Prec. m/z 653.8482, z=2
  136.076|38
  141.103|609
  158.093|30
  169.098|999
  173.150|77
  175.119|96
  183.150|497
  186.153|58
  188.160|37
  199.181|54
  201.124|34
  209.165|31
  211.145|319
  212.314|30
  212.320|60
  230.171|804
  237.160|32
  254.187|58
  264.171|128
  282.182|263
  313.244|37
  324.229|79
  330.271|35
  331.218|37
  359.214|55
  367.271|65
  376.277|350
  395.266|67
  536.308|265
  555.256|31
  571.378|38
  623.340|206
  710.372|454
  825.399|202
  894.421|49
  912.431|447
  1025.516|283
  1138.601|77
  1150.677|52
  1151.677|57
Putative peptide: APILSDSSC[Carbamidomethyl]K[TMT6plex] (prob. 0.99)
Modifications: carbamidomethylation on C9 and a TMT 6/10/11-plex tag on K10; Formula: C52[13C]4H96N13[15N]O19S; Monoisotopic mass: 1305.6801 Da; Error: +1.3 ppm; Explained intensity: 88%; Bond coverage: 8 of 9; Observed mass: 1305.682 Da; Order taken from the database: A1-P2
Fragment ions:
a2 141.103
b2 169.098
int PI-CO 183.150
int LS 201.124
int PI 211.145
intact tag 230.171
a3 254.187
b3-H2O 264.171
b3 282.182
int PIL 324.229
a4 367.271
y1 376.277
b4 395.266
y2 536.308
y3 623.340
y4 710.372
y5 825.399
y6-H2O 894.421
y6 912.431
y7 1025.516
y8 1138.601

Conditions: The sample analysed here came from Mus musculus. Sample conditions: material: liver. enzyme=trypsin. The instrument in this experiment was Q Exactive HF.